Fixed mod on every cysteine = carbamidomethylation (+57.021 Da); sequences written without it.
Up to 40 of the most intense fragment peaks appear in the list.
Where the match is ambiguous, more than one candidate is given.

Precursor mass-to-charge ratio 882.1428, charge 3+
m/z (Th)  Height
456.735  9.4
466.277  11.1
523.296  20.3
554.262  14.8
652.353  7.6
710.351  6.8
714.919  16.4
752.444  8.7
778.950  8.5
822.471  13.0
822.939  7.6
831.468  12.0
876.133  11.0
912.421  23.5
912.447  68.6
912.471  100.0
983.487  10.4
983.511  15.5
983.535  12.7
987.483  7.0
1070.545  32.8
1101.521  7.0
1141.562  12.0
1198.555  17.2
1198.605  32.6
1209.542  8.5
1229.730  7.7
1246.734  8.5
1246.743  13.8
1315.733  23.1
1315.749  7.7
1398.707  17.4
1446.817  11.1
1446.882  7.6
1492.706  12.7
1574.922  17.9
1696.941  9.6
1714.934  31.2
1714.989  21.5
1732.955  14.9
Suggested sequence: QALGVEVLSHVISIGASAPYEGPPPR
Confidence: 90%
Other candidates: none
Modifications: none | Precursor mass error: +1.7 ppm | Explained intensity: 55% | Bonds covered: 9 of 25 | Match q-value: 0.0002 | Precursor neutral mass: 2643.407 Da | Residues the ladder does not order: Q1-I12, S13-I14, P19-Y20, P23-R26
Fragment matches:
466.277 → y4
523.296 → y5
652.353 → y6
912.447 → y8
456.735 → y8++
983.487 → y9
1070.545 → y10
1141.562 → y11
1198.605 → y12
1398.707 → y14
1246.734 → b12
1446.817 → b14
752.444 → b15++
831.468 → b17++
1732.955 → b18
1315.733 → b13-H2O
714.919 → b14-H2O++
778.950 → b16-H2O++
822.471 → b17-H2O++
822.939 → b17-NH3++
1714.934 → b18-H2O
876.133 → p-H2O+++

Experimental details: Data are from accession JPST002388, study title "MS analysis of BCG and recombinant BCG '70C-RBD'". Sample conditions: organism: Mycobacterium bovis BCG; medium: Sauton medium; extract: SDS-PAGE gel band, in-gel trypsin digest. Digestion protease: trypsin. Acquisition was done on TripleTOF 5600.